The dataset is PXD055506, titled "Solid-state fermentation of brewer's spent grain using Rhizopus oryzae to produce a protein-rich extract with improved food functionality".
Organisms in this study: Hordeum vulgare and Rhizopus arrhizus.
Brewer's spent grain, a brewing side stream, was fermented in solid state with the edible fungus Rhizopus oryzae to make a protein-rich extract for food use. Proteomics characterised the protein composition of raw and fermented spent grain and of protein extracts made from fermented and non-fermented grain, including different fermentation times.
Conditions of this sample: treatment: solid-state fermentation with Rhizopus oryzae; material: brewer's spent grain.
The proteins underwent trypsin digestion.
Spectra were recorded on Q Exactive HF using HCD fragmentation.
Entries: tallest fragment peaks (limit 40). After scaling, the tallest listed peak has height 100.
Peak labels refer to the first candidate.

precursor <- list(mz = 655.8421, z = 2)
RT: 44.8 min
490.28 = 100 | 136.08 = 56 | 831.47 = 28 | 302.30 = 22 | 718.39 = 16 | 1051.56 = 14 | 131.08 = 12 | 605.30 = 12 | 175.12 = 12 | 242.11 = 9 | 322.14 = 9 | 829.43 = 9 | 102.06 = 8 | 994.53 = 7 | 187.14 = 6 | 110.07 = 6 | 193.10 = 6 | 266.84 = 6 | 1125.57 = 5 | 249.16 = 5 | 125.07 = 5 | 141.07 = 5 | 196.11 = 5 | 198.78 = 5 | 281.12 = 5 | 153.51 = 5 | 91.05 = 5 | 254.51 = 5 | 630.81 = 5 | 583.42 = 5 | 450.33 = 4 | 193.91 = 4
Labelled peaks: 175.12 -> y1 +R; 490.28 -> y4 +PFA; 605.30 -> y5 +D; 718.39 -> y6 +L; 831.47 -> y7 +L; 994.53 -> y8 +Y; 1051.56 -> y9 +G; 141.07 -> b2-H2O; 242.11 -> b3-H2O; 131.08 -> a2; 322.14 -> internal TGY; 136.08 -> Y immonium
Sequence: GTTGYLLDPFAR 99%
Modifications: none
Calculated mass: 1309.6667 Da
Precursor neutral mass: 1309.670 Da
Order not shown by the fragments: G1-T3, P9-A11